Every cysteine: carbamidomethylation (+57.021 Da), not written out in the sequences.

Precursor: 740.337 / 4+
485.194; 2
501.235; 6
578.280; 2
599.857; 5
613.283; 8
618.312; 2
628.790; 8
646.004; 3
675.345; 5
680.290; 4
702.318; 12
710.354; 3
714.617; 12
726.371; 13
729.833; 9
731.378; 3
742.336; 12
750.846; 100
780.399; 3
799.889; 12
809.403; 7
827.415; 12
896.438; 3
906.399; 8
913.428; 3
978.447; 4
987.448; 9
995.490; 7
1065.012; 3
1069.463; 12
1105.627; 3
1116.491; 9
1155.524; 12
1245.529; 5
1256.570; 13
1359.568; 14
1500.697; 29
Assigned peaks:
y6: 780.399
y8 +SQ: 995.490
y9 +C: 1155.524
y10 +T: 1256.570
y10^2: 628.790
y11^2 +F: 702.318
y12 +P: 1500.697
y12^2: 750.846
b5: 613.283
b6 +I: 726.371
b7 +T: 827.415
b8 +C: 987.448
b9 +E: 1116.491
b10 +E: 1245.529
b11 +N: 1359.568
b11^2: 680.290
b12^2 +V: 729.833
y12-17^2: 742.336
b7-18: 809.403
Rank 1: KPEEEITCEENVPFTCSQTDRFNK
Reliability: very strong
Monoisotopic mass: 2957.3171 Da
Intensity explained: 76%
Backbone bonds with an ion: 13 of 23
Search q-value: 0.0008

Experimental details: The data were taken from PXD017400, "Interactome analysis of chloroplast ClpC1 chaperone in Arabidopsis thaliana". The sample was prepared from Arabidopsis thaliana. The sample: material: rosette leaf, StrepTactin affinity eluate. The protease used was trypsin. Data acquired on Q Exactive.